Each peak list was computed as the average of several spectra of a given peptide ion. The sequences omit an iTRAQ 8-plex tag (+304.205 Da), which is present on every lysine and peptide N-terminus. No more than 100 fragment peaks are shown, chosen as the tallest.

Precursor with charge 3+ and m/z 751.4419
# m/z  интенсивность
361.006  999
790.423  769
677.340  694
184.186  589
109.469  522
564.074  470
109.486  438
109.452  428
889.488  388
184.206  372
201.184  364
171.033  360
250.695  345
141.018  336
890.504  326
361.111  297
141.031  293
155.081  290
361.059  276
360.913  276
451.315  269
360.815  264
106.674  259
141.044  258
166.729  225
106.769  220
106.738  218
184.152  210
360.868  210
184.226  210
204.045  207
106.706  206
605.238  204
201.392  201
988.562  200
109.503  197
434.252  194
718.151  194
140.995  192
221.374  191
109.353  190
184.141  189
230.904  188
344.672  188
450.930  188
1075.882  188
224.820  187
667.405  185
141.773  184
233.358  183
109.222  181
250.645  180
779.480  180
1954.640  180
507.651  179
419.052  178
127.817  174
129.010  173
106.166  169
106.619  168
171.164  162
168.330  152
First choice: EENLVVLPGIAFSQK 90%
Modifications: only the fixed ones | Formula: C89[13C]14H170N24[15N]2O29 | Share of listed intensity explained: 18% | Cleavages seen: 6 of 14 | Protein match: Cystine lyase CORI3 (CORI3, Q9SUR6) | Taxon: Arabidopsis thaliana | Residues whose order the peaks leave open: E2-N3, L7-Q14
Peaks accounted for: 451.315 = y1 | 434.252 = b1 | 677.340 = b3 | 790.423 = b4 | 889.488 = b5 | 988.562 = b6 | 779.480 = y12-H2O++ | 890.504 = b5 isotope

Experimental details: The specimen is from Arabidopsis thaliana. MS/MS fragmentation: HCD.